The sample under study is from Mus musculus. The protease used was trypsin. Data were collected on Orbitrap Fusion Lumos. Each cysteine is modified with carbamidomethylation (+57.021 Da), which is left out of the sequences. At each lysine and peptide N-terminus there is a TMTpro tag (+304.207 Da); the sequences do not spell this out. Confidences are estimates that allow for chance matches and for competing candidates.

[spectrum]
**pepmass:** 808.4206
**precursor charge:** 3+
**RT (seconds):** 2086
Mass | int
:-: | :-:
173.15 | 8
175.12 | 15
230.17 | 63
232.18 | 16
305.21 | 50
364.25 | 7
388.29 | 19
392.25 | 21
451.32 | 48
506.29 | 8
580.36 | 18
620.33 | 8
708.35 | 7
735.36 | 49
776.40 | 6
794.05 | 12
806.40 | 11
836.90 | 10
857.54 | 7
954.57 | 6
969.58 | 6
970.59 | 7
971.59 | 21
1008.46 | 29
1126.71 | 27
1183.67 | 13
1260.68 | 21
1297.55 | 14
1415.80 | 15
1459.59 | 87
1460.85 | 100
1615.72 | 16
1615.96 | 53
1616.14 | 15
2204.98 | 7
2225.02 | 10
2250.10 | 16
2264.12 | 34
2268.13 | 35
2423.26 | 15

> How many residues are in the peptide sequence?
The peptide is 15 residues long.

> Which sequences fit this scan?
SGGNDASDSSDNKEK
Conf.: very strong, 99%

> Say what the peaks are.
m/z 305.21: whole tag
m/z 364.25: a1
m/z 392.25: b1
m/z 451.32: y1
m/z 506.29: b3
m/z 580.36: y2
m/z 620.33: b4
m/z 735.36: b5
m/z 806.40: b6
m/z 1008.46: b8
m/z 1126.71: y4
m/z 1297.55: b11
m/z 1415.80: y7
m/z 2423.26: precursor

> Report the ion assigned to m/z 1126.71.
The peak at m/z 1126.71 comes from y4, that is, the last 4 residues (NKEK), charge 1+.